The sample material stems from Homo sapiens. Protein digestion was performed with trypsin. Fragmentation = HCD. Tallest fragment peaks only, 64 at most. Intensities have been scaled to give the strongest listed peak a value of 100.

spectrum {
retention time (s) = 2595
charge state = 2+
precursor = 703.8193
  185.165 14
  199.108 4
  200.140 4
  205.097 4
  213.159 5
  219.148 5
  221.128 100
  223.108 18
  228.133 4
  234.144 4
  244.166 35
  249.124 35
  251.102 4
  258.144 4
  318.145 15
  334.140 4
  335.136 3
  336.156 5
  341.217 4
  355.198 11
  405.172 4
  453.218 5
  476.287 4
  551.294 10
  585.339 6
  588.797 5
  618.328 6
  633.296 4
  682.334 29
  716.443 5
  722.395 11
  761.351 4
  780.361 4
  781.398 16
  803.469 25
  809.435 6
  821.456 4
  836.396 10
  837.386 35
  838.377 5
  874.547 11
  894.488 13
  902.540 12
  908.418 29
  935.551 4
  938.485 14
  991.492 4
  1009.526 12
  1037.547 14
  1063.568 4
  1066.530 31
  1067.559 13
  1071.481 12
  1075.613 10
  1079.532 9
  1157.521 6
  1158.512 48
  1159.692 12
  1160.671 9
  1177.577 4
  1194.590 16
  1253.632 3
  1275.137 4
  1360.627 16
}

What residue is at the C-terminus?
Residue: lysine (K).

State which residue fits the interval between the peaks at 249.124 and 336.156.
The observed gap, 87.032, agrees with the residue mass of serine (S), 87.032.

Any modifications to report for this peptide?
Yes. The peptide carries the following: deamidation on Q10.

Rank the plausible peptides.
TFSYAGFEMQ(+0.98)PK, very high

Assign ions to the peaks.
244.166 [y2 +PK], 633.296 [y5 +EMQ(+0.98)], 780.361 [y6 +F], 837.386 [y7 +G], 908.418 [y8 +A], 1071.481 [y9 +Y], 1158.512 [y10 +S], 249.124 [b2 +TF], 336.156 [b3 +S], 355.198 [y3-H2O], 318.145 [b3-H2O], 221.128 [a2], 205.097 [internal GF], 223.108 [internal SY-CO], 251.102 [internal SY], 334.140 [internal GFE]

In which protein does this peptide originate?
T-complex protein 1 subunit eta (CCT7, Q99832), residues 219 to 230.

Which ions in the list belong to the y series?
y2, y5, y6, y7, y8, y9 and y10.

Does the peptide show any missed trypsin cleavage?
Missed sites: 0.

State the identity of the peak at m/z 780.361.
The signal at m/z 780.361 is annotated y6: the last 6 residues (FEMQPK), charge 1+.